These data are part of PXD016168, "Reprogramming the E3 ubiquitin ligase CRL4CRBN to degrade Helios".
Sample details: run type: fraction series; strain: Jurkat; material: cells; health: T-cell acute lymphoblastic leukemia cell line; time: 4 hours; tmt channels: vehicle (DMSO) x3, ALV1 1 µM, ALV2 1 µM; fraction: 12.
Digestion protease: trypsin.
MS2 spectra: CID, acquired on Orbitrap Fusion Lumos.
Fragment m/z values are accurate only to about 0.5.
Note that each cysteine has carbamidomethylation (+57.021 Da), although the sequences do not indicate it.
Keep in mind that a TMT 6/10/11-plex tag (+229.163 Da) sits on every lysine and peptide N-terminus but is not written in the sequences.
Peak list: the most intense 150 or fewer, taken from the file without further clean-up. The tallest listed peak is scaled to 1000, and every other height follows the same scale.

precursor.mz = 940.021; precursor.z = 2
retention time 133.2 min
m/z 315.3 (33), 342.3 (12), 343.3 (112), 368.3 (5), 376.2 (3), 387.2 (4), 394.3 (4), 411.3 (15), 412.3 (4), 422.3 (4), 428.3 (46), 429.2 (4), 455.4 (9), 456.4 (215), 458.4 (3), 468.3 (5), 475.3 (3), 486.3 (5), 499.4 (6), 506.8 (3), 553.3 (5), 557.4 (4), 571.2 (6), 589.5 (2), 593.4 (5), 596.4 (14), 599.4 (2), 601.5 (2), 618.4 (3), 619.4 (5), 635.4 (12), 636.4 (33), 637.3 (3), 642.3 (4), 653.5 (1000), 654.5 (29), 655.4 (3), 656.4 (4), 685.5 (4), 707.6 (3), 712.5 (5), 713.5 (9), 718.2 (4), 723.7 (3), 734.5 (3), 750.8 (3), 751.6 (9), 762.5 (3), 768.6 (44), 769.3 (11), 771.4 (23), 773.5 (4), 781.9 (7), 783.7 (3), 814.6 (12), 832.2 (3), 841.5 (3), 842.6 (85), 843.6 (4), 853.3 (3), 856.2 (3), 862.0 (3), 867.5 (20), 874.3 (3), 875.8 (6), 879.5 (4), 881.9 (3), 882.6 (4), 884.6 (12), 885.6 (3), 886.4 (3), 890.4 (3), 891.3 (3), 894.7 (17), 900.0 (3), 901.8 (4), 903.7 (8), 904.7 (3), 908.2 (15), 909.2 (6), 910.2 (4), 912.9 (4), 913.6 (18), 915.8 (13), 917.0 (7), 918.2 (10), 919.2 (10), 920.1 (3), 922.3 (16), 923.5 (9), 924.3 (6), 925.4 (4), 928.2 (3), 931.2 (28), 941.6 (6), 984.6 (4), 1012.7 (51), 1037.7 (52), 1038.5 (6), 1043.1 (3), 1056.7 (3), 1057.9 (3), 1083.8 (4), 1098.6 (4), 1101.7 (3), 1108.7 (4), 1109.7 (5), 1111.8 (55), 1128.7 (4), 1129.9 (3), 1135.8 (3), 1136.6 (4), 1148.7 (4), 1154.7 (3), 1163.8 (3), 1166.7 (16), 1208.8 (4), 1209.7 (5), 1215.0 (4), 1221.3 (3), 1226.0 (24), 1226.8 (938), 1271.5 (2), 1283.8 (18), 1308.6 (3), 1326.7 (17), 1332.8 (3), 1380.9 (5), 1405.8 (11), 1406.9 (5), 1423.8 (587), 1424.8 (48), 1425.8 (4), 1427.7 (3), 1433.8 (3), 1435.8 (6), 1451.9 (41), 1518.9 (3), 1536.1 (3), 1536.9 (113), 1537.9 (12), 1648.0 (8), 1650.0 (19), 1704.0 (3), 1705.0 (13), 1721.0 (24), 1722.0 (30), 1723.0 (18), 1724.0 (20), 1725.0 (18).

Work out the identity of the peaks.
428.3 = y4, 653.5 = y7 +GPA, 768.6 = y8 +D, 1037.7 = y11 +VAV, 1423.8 = y14 +PCE, 1536.9 = y15 +L, 343.3 = b1 +L, 456.4 = b2 +L, 842.6 = b5 +PCE, 1012.7 = b7 +VA, 1111.8 = b8 +V, 1226.8 = b9 +D, 1451.9 = b12 +GPA, 636.4 = y7-NH3, 315.3 = a1, 931.2 = parent-H2O^2, 429.2 = y4 13C, 637.3 = y7-NH3 13C, 654.5 = y7 13C, 843.6 = b5 13C, 1038.5 = y11 13C, 1424.8 = y14 13C, 1537.9 = y15 13C

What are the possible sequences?
LLPCEVAVDGPAPVGR
Estimated probability: 0.99
Also possible: none found

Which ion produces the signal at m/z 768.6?
m/z 768.6 is identified as y8, representing the last 8 residues (DGPAPVGR), charge 1+.

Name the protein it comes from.
Ribonuclease H2 subunit C (RNASEH2C, Q8TDP1), residues 31 to 46.

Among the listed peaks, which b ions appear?
b1, b2, b5, b7, b8, b9 and b12.

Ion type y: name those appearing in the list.
y4, y7, y8, y11, y14 and y15.